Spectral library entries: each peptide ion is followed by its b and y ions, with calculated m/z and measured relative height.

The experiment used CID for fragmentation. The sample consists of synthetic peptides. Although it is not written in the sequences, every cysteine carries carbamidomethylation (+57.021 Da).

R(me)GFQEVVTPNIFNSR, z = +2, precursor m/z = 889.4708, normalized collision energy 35
262.151, 300 y2
375.214, 300 b3
376.194, 500 y3
466.253, 200 b8^2
474.749, 100 y8^2
503.272, 600 b4
514.780, 400 b9^2
523.262, 1100 y4
524.283, 500 y9^2
571.801, 300 b10^2
573.817, 400 y10^2
628.343, 1200 b11^2
632.315, 5498 b5
636.346, 1000 y5
638.338, 600 y11^2
702.367, 600 y12^2
731.383, 2300 b6
750.389, 600 y6
758.899, 500 b13^2
775.902, 700 y13^2
802.415, 2400 b14^2
804.412, 700 y14^2
830.452, 8501 b7
847.442, 5698 y7
931.500, 9902 b8
948.490, 4600 y8
1028.552, 200 b9
1047.558, 4900 y9
1142.595, 2300 b10
1146.627, 10000 y10
1255.679, 4299 b11
1275.669, 2200 y11
1402.748, 3000 b12
1403.728, 1600 y12
1516.791, 1500 b13
1550.796, 1700 y13
1603.823, 1400 b14
1607.818, 2100 y14

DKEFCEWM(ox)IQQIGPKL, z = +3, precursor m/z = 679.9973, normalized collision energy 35
244.129, 300 b2
260.197, 400 y2
328.211, 300 y6^2
340.639, 300 b5^2
357.250, 1899 y3
373.172, 600 b3
392.240, 500 y7^2
405.160, 200 b6^2
414.271, 5898 y4
448.782, 800 y8^2
498.200, 900 b7^2
520.240, 1300 b4
522.299, 1600 y9^2
527.355, 3101 y5
571.718, 4199 b8^2
615.339, 5000 y10^2
628.260, 2700 b9^2
655.414, 2800 y6
692.289, 1500 b10^2
756.318, 4900 b11^2
759.876, 2200 y12^2
783.472, 3999 y7
809.313, 1899 b6
812.860, 10000 b12^2
833.410, 1200 y13^2
841.371, 5098 b13^2
889.897, 800 b14^2
896.556, 3401 y8
897.931, 2200 y14^2
953.945, 3701 b15^2
995.393, 1100 b7
1043.592, 1100 y9
1142.428, 1000 b8
1229.671, 100 y10
1255.512, 500 b9
1383.571, 200 b10

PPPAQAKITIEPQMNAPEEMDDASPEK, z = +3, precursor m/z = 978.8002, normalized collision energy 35
363.203, 200 b4
373.208, 900 y3
446.689, 200 y8^2
460.240, 500 y4
491.261, 400 b5
531.277, 700 y5
562.298, 500 b6
573.830, 600 b11^2
575.732, 100 y10^2
624.258, 1000 y11^2
646.304, 700 y6
659.777, 400 y12^2
686.385, 1000 b13^2
690.393, 600 b7
716.798, 300 y13^2
751.905, 1400 b14^2
761.331, 1000 y7
782.319, 400 y14^2
803.477, 500 b8
808.927, 1200 b15^2
844.445, 4800 b16^2
846.348, 500 y15^2
892.372, 800 y8
892.972, 600 b17^2
894.874, 8301 y16^2
904.525, 1000 b9
957.493, 800 b18^2
959.396, 1400 y17^2
1015.938, 200 y18^2
1017.609, 1000 b10
1021.414, 900 y9
1022.014, 500 b19^2
1066.462, 300 y19^2
1087.535, 300 b20^2
1145.048, 1000 b21^2
1146.652, 4500 b11
1150.457, 500 y10
1187.051, 300 y21^2
1202.562, 1300 b22^2
1222.570, 100 y22^2
1238.080, 1600 b23^2
1243.704, 100 b12
1247.510, 10000 y11
1281.596, 500 b24^2
1286.599, 700 y23^2
1318.547, 1899 y12
1322.117, 200 y24^2
1370.644, 1801 y25^2
1371.763, 1801 b13
1394.644, 500 b26^2
1419.170, 200 y26^2
1432.590, 2100 y13
1563.630, 900 y14
1616.846, 100 b15
1687.884, 300 b16
1691.689, 200 y15
1788.741, 800 y16

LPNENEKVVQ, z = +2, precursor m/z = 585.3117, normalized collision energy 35
211.144, 200 b2
246.145, 900 y2
301.679, 600 y5^2
325.187, 200 b3
345.213, 100 y3
358.701, 100 y6^2
413.209, 200 b7^2
454.230, 1100 b4
462.743, 700 b8^2
473.308, 600 y4
480.243, 400 y8^2
512.277, 1899 b9^2
528.770, 10000 y9^2
568.273, 3201 b5
602.351, 400 y5
697.315, 900 b6
716.394, 1100 y6
825.410, 700 b7
845.436, 500 y7
924.479, 1600 b8
959.479, 1300 y8
1023.547, 4700 b9
1056.532, 200 y9

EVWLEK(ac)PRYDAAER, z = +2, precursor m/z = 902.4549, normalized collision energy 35
304.162, 100 y2
375.199, 200 y3
415.198, 500 b3
446.236, 7202 y4
489.244, 300 y8^2
528.282, 400 b4
561.263, 500 y5
574.296, 4199 y9^2
638.818, 300 y10^2
657.324, 600 b5
679.841, 400 b10^2
695.360, 300 y11^2
715.359, 300 b11^2
724.326, 800 y6
788.399, 1000 y12^2
815.399, 400 b13^2
827.430, 1600 b6
837.934, 4900 y13^2
880.427, 800 y7
977.480, 700 y8
1080.584, 400 b8
1147.585, 200 y9
1243.647, 300 b9
1276.628, 200 y10
1358.674, 10000 b10
1429.711, 400 b11
1500.748, 400 b12
1629.791, 2500 b13

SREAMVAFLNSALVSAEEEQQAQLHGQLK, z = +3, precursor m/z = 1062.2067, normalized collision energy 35
373.183, 645 b3
388.255, 538 y3
412.243, 538 y7^2
444.220, 753 b4
445.277, 5806 y4
446.721, 2688 b8^2
447.761, 860 y8^2
503.263, 753 b9^2
511.791, 753 y9^2
560.284, 323 b10^2
575.261, 860 b5
575.820, 1183 y10^2
582.336, 5698 y5
603.800, 645 b11^2
639.319, 1398 b12^2
640.341, 1075 y11^2
674.329, 4839 b6
695.420, 6235 y6
704.863, 3225 y12^2
745.366, 4839 b7
769.384, 2366 y13^2
788.911, 1720 b15^2
804.902, 968 y14^2
823.478, 5376 y7
824.430, 4087 b16^2
848.418, 3547 y15^2
888.951, 1505 b17^2
892.435, 6450 b8
894.516, 9785 y8
897.953, 2473 y16^2
953.472, 1398 b18^2
954.495, 323 y17^2
990.013, 1720 y18^2
1005.519, 8604 b9
1017.994, 3440 b19^2
1022.574, 6021 y9
1033.529, 3010 y19^2
1082.023, 1613 b20^2
1090.551, 1290 y20^2
1119.562, 3655 b10
1147.093, 4624 y21^2
1150.633, 4087 y10
1181.571, 3440 b22^2
1206.594, 2366 b11
1220.627, 2366 y22^2
1245.600, 2688 b23^2
1256.146, 1613 y23^2
1277.631, 3547 b12
1279.675, 6880 y11
1302.142, 2795 b24^2
1305.680, 860 y24^2
1371.200, 10000 y25^2
1390.715, 6880 b13
1399.182, 1290 b26^2
1406.719, 1290 y26^2
1408.718, 4517 y12
1463.212, 3655 b27^2
1471.240, 3872 y27^2
1489.783, 6450 b14
1519.754, 6021 b28^2
1537.760, 3010 y13
1549.290, 753 y28^2
1576.815, 2151 b15
1608.798, 2795 y14
1647.852, 1290 b16
1695.830, 4409 y15
1776.895, 1075 b17
1794.898, 968 y16
1905.938, 645 b18
1907.982, 753 y17
1979.019, 215 y18

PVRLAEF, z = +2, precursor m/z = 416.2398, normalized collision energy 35
166.086, 4600 y1
197.128, 600 b2
269.179, 1000 b5^2
295.129, 500 y2
333.700, 8799 b6^2
353.230, 1100 b3
366.166, 200 y3
466.314, 700 b4
479.250, 300 y4
537.351, 4199 b5
635.351, 3201 y5
666.393, 10000 b6
734.420, 1000 y6

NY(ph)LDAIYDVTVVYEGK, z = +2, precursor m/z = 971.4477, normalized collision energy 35
333.177, 300 y3
358.080, 600 b2
447.750, 100 y8^2
471.164, 800 b3
496.240, 1700 y4
505.264, 100 y9^2
586.191, 1000 b4
595.309, 2600 y5
657.228, 1500 b5
678.856, 100 y12^2
694.377, 900 y6
736.369, 400 y13^2
770.312, 3101 b6
792.911, 300 y14^2
795.425, 2900 y7
894.493, 1100 y8
914.426, 300 y15^2
933.375, 1400 b7
1009.520, 2700 y9
1048.402, 500 b8
1147.471, 1500 b9
1172.583, 10000 y10
1248.518, 400 b10
1285.667, 2600 y11
1347.587, 1200 b11
1356.705, 1100 y12
1446.655, 1300 b12
1471.731, 1801 y13
1584.816, 1200 y14
1609.719, 300 b13
1738.761, 300 b14
1795.783, 200 b15

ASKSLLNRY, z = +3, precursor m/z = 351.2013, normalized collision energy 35
159.076, 400 b2
182.081, 2000 y1
226.616, 600 y3^2
244.147, 200 b5^2
283.158, 1899 y4^2
287.171, 2200 b3
300.689, 2500 b6^2
338.182, 500 y2
339.700, 600 y5^2
374.203, 100 b4
383.216, 200 y6^2
435.761, 10000 b8^2
447.264, 4500 y7^2
452.225, 9902 y3
487.287, 2900 b5
490.780, 7202 y8^2
565.309, 1100 y4
600.372, 200 b6
765.425, 100 y6